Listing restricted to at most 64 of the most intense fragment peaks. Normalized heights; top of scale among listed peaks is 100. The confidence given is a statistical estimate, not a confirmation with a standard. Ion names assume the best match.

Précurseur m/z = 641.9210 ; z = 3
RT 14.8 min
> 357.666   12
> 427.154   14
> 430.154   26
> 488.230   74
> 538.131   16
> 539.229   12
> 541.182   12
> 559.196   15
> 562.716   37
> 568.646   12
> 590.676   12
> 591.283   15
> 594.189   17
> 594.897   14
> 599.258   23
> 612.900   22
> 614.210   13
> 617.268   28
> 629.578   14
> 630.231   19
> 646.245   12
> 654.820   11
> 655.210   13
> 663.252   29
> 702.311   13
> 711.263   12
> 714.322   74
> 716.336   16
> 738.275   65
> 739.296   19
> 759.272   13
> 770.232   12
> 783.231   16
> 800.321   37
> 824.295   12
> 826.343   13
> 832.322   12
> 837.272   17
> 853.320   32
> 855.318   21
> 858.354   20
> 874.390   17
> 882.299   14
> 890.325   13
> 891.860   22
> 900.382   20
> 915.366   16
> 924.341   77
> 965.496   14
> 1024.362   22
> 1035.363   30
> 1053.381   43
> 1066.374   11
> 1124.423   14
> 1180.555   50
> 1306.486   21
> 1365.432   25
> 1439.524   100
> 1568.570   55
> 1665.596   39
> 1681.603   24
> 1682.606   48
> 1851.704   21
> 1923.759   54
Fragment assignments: y4 488.230, y5 617.268, y6 714.322, y6++ 357.666, y7 853.320, y7++ 427.154, y8 924.341, y9 1053.381, y10 1124.423, y10++ 562.716, y13 1439.524, y14 1568.570, y15 1682.606, b8 800.321, y5-H2O 599.258, y9-H2O 1035.363, y12-H2O 1306.486, y13-H2O++ 711.263, y15-NH3 1665.596, parent 1923.759, internal NEDA 430.154
Candidate sequences:
1. AAVNEDAEAEADPEPEDK + an aluminium ion in place of three protons (+23.958 Da) (site open)	probable, 90%
From protein: Hyaluronan/mRNA-binding protein domain-containing protein (PDIGIT_LOCUS6114, A0A9W4XIP1); Position in protein: 157-174; Protein's organism: Periconia digitata; Observed mass: 1922.741 Da

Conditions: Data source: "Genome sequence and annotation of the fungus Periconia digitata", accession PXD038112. Species sampled: Periconia digitata. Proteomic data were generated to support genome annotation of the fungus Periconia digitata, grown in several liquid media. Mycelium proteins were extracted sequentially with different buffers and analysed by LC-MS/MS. Recorded for this sample: strain: Y3 (CNCM I-4278); material: mycelium. Enzyme used for proteolysis: trypsin. Acquisition was done on timsTOF Pro.